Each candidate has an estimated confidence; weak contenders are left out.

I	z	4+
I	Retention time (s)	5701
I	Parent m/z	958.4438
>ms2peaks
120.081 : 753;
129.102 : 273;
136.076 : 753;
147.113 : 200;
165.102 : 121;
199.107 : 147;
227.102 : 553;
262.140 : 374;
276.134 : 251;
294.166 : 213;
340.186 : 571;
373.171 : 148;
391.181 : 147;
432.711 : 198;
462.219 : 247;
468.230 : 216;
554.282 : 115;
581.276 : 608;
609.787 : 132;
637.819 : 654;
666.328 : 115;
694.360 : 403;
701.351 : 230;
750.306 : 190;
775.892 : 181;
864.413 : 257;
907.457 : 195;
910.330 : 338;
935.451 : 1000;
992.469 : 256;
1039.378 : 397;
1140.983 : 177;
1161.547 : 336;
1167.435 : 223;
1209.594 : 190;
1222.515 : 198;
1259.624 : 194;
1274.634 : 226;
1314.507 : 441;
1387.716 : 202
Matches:
- RHPYFYAPELLYYANK(cam)YNGVFQEC(cam)C(cam)QAEDK [65%]
- another sequence or form [35%]
Precursor neutral mass: 3829.746 Da
Annotation: imm(F) 120.081, y1-H2O 129.102, imm(Y) 136.076, y1 147.113, int(PE-CO) 199.107, int(PE) 227.102, y2 262.140, int(FQ) 276.134, b2 294.166, int(PEL) 340.186, y3-H2O 373.171, y3 391.181, b6 2+ 432.711, y4 462.219, b7 2+ 468.230, b4 554.282, b9 2+ 581.276, b10 2+ 637.819, b11 2+ 694.360, b5 701.351, y6 750.306, b12 2+ 775.892, b6 864.413, a7 907.457, y7 910.330, b7 935.451, y8 1039.378, y18 2+ 1140.983, b9 1161.547, y9 1167.435, b19 2+ 1209.594, y19 2+ 1222.515, b10 1274.634, y10 1314.507, b11 1387.716

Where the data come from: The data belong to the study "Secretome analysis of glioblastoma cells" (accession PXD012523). Taxonomy: Homo sapiens. Recorded for this sample: strain: LN308 glioblastoma cell line; material: conditioned medium (secretome); medium: serum-free DMEM; extract: ethanol-precipitated proteins, tryptic digest. Proteolytic enzyme: trypsin. MS2 spectra: HCD, acquired on Q Exactive.